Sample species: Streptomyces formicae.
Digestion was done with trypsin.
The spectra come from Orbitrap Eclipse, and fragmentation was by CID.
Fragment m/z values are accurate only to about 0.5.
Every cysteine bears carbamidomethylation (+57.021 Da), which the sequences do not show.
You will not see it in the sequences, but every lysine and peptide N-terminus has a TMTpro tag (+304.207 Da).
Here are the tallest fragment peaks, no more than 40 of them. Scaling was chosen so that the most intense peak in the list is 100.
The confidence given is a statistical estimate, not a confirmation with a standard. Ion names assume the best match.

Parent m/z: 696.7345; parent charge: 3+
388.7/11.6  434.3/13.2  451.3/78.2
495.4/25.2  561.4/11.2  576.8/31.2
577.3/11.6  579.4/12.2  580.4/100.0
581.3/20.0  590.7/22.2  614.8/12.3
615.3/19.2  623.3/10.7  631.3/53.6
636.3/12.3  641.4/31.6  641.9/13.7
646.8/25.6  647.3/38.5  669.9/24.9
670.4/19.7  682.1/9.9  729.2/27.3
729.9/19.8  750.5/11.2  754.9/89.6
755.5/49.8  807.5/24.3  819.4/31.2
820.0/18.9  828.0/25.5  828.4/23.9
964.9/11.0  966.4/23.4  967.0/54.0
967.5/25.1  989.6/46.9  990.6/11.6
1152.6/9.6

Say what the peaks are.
[(451.3, "y1"), (580.4, "y2"), (750.5, "y4"), (807.5, "y5"), (729.9, "y10++"), (989.6, "b6"), (495.4, "b6++"), (1152.6, "b7"), (576.8, "b7++"), (641.4, "b8++"), (669.9, "b9++"), (754.9, "b11++"), (819.4, "b12++"), (434.3, "y1-NH3"), (581.3, "y2 13C"), (990.6, "b6 13C")]

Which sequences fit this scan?
LIVDLMYEGGLEK [99%]

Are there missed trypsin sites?
Zero.

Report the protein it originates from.
Ketol-acid reductoisomerase (NADP(+)) (ilvC, A0ABY3WLM2), residues 234 to 246.